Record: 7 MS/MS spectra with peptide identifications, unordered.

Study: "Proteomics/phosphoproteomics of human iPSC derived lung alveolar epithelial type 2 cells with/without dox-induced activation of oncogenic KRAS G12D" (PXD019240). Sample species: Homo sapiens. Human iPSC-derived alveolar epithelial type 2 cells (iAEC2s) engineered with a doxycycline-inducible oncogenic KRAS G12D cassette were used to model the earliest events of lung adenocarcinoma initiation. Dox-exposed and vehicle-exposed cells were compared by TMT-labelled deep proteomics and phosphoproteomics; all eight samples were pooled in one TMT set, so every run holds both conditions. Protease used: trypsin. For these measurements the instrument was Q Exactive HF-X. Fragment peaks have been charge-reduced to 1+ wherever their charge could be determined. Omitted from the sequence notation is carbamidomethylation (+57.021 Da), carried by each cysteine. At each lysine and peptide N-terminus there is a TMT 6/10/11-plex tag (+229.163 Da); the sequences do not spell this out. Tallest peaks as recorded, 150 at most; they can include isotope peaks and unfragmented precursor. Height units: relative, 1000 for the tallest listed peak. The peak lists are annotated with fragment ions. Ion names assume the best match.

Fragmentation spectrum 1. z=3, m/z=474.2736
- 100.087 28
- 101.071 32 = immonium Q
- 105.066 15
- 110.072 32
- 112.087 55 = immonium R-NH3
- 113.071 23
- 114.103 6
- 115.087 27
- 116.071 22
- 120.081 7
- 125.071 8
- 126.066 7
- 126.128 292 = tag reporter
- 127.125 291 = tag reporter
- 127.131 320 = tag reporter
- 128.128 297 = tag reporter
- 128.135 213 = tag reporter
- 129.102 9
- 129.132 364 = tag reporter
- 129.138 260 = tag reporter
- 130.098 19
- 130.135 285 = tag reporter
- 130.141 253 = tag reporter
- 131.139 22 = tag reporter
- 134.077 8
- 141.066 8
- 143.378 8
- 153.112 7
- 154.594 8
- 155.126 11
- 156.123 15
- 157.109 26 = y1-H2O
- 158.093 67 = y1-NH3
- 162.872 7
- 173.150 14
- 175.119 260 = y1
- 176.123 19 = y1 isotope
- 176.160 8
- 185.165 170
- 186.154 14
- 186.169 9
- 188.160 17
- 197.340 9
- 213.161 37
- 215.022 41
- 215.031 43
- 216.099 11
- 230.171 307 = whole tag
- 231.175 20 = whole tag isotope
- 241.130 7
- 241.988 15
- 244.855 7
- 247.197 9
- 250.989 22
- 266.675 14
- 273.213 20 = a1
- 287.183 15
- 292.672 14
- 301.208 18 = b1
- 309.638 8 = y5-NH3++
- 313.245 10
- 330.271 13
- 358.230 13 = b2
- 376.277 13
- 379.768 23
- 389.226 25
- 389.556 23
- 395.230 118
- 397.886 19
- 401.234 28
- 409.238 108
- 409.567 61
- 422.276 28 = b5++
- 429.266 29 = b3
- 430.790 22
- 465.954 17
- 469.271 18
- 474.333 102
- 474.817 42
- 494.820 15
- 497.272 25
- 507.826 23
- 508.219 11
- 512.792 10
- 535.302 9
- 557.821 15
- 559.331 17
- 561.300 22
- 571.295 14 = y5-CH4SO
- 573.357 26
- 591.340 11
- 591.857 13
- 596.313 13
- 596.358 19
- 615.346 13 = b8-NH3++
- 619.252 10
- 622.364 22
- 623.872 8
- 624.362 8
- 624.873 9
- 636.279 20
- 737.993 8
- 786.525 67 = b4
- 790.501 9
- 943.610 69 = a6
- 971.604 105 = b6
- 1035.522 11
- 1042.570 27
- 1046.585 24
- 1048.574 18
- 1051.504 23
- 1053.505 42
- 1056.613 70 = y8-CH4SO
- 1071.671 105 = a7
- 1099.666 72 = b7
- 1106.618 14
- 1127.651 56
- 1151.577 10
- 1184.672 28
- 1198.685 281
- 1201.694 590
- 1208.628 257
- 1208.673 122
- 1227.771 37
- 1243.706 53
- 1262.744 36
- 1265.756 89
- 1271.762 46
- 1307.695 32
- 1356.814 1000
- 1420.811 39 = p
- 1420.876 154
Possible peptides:
1. AGAKGQQM(+15.99)R - probable, 90%

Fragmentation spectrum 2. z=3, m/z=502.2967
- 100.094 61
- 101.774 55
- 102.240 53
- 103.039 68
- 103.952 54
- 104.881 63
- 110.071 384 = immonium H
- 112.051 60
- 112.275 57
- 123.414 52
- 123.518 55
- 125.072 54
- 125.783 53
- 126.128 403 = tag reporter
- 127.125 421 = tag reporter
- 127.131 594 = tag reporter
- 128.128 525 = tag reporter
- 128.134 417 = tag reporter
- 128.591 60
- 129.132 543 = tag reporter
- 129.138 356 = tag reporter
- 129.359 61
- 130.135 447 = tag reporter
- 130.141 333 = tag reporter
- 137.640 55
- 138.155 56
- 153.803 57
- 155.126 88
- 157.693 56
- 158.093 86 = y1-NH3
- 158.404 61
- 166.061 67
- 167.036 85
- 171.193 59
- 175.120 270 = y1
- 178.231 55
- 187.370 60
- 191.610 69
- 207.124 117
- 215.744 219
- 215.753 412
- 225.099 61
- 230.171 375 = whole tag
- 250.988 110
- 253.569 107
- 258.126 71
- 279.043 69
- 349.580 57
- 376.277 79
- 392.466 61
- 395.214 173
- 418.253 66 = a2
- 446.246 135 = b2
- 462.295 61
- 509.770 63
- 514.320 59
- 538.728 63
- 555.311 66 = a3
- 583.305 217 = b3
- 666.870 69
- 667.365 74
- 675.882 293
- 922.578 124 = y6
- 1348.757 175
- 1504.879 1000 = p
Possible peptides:
1. ESHPHGVKR - probable, 85%

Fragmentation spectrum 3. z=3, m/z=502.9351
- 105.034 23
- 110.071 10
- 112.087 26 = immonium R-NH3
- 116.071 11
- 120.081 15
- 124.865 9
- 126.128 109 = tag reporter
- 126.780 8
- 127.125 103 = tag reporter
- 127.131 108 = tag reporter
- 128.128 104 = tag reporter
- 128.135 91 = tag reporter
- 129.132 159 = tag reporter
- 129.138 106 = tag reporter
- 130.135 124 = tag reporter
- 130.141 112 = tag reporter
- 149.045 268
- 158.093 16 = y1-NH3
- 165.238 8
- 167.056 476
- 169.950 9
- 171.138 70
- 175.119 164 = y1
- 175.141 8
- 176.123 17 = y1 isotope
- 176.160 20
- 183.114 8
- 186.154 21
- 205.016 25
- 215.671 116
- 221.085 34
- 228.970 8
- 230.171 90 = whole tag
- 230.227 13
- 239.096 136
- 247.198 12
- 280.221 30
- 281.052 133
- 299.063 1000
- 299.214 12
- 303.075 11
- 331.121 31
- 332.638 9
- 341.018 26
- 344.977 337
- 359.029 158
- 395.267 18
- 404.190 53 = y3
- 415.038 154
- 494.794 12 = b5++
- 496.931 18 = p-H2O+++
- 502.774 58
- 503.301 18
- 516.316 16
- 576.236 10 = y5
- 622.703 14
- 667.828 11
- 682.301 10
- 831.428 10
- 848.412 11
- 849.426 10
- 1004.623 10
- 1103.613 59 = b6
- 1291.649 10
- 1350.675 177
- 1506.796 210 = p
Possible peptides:
1. KTENGDNDR - probable, 90%

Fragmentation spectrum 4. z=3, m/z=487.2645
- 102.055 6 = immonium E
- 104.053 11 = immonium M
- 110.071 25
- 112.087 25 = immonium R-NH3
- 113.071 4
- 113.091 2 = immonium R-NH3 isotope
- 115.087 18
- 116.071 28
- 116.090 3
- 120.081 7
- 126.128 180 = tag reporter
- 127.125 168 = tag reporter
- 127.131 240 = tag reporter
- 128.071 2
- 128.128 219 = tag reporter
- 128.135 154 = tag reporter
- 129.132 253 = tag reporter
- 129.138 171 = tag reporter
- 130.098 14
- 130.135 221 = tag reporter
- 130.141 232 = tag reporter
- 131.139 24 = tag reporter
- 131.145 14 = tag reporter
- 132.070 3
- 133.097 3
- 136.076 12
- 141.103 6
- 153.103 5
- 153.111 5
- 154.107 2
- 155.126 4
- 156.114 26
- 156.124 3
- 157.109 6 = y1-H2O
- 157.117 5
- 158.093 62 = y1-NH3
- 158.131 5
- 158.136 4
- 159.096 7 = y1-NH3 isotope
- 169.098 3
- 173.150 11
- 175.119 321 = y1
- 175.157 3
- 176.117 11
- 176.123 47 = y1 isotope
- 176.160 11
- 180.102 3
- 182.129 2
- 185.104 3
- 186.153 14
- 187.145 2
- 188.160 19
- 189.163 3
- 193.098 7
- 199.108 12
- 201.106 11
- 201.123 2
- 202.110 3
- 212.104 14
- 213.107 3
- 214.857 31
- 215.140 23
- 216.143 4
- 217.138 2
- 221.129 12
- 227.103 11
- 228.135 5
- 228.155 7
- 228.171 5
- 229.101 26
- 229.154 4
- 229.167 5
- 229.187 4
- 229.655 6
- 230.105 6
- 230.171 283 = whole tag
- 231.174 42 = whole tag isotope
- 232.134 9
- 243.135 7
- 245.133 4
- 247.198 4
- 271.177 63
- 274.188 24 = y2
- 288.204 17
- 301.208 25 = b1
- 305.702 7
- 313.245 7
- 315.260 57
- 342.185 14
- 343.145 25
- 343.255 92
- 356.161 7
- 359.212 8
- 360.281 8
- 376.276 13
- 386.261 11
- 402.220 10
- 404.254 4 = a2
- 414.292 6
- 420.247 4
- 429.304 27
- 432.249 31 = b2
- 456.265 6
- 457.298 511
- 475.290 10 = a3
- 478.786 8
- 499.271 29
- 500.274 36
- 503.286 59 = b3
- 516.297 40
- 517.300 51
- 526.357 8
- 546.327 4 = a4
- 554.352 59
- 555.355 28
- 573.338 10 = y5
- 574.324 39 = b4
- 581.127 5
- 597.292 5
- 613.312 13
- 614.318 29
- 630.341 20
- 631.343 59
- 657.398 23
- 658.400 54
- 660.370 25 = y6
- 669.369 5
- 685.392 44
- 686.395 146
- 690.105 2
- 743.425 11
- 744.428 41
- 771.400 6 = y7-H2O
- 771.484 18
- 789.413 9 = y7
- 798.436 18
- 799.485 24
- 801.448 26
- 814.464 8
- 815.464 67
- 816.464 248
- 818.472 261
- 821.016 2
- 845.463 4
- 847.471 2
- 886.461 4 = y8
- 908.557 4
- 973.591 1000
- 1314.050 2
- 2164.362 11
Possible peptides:
1. AMAAPESGLEVR - probable, 90%

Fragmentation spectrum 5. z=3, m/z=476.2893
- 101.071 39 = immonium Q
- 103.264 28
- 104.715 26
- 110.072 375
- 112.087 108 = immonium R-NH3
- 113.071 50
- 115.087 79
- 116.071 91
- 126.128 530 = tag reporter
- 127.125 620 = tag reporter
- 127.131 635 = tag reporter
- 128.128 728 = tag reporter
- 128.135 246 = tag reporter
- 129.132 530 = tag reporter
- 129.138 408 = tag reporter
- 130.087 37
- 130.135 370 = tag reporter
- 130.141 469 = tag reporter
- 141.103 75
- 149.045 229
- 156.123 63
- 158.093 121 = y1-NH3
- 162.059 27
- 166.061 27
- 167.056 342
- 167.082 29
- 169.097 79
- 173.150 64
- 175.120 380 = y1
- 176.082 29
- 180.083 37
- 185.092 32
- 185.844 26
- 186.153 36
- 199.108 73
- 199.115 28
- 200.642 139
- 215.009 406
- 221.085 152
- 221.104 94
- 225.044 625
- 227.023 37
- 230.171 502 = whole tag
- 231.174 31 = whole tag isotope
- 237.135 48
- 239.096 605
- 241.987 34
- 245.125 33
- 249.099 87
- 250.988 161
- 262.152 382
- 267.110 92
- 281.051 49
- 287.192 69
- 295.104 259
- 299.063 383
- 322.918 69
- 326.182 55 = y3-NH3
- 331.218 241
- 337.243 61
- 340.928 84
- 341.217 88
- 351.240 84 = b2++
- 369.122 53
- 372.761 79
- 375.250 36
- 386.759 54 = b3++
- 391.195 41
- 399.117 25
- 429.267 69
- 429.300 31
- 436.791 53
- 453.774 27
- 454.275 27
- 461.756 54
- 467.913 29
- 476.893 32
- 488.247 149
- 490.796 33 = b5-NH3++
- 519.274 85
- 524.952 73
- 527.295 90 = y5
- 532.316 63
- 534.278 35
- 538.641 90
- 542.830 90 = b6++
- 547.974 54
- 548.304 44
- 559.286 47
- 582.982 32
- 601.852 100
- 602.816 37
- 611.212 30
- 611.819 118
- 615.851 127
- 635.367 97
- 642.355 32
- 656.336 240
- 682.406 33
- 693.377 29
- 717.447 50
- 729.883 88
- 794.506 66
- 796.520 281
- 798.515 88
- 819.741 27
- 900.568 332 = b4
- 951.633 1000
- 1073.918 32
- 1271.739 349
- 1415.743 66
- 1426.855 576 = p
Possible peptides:
1. KNAQPSPAR - probable, 90%

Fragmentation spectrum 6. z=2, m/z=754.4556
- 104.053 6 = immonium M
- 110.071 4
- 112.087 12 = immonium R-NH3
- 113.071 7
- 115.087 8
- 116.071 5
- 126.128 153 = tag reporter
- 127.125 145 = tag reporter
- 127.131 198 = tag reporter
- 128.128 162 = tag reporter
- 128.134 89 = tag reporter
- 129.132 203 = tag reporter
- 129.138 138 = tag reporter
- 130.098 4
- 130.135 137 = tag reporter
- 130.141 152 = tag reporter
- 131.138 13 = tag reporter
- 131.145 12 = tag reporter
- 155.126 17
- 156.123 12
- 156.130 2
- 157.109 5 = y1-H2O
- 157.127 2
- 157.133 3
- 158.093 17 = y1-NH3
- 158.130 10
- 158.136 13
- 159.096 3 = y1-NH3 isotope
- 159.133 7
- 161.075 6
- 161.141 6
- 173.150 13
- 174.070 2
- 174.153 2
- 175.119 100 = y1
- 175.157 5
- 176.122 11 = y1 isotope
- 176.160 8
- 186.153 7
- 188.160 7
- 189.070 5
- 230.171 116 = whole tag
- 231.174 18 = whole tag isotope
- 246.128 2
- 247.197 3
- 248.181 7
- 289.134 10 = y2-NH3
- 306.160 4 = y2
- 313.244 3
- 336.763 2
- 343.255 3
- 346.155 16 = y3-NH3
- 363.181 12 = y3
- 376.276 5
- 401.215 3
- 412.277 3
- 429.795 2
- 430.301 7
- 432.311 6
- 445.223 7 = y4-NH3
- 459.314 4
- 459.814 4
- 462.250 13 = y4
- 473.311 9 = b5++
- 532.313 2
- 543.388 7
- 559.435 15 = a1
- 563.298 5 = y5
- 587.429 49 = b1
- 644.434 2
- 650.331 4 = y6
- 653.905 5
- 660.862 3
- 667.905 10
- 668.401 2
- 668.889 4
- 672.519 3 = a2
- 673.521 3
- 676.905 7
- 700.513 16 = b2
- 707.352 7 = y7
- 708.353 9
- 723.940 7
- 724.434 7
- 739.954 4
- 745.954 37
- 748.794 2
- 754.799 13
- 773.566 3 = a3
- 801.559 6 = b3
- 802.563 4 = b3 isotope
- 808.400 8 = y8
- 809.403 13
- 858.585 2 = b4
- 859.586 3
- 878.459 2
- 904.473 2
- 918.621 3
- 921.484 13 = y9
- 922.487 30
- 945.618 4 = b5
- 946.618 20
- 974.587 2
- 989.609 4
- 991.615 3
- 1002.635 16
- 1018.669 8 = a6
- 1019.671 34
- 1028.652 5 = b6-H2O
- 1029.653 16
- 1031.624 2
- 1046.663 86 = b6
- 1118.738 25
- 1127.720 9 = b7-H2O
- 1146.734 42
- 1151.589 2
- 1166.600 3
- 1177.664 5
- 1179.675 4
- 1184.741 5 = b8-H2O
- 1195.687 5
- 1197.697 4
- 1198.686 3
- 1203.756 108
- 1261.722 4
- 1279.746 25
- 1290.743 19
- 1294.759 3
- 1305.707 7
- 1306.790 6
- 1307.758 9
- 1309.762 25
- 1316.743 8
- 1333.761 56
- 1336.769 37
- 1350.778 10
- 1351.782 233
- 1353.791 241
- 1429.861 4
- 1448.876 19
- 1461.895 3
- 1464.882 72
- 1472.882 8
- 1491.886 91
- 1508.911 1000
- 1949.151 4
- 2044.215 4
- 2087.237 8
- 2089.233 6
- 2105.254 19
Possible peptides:
1. KLTGSTVGMR - probable, 90%

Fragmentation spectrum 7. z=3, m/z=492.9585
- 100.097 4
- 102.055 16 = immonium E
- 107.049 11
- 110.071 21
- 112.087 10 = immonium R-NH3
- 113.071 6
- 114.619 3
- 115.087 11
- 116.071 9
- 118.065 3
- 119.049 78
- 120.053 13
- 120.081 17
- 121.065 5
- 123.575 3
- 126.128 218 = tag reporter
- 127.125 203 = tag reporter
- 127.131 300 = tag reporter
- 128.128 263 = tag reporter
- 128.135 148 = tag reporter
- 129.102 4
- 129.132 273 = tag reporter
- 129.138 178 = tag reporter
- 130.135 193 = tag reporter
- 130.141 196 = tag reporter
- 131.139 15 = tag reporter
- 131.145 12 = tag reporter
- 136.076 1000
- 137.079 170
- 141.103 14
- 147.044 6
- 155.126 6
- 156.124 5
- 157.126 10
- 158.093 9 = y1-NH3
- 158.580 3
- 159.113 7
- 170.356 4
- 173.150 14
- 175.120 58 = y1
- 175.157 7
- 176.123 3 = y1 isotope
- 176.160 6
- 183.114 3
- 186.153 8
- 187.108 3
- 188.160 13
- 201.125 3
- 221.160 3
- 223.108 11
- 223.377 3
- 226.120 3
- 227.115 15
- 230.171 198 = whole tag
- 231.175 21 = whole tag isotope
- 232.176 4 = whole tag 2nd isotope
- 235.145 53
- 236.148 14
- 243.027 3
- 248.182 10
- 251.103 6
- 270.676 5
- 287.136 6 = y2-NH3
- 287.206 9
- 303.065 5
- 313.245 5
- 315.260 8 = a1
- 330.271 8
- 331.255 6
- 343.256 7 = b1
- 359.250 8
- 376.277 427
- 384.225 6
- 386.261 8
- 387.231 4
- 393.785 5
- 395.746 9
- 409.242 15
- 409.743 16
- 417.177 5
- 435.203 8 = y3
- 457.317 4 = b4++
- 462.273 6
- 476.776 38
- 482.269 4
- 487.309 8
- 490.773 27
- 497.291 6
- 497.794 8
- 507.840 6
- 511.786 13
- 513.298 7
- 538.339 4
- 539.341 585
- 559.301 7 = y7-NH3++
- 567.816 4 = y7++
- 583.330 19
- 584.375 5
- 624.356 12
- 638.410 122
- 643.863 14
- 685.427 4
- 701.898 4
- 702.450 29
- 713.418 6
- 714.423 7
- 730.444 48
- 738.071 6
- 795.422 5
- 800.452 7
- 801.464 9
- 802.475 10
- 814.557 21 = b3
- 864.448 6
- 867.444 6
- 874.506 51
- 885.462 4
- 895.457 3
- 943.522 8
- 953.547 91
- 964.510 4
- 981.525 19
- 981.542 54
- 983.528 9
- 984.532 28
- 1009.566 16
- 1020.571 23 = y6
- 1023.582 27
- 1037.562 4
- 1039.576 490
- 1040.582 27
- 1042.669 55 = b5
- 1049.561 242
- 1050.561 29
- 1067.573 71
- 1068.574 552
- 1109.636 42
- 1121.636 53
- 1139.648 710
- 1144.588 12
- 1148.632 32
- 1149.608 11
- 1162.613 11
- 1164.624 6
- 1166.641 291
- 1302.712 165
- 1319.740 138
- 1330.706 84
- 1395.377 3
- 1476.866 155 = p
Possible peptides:
1. LNKVEMER - probable, 90%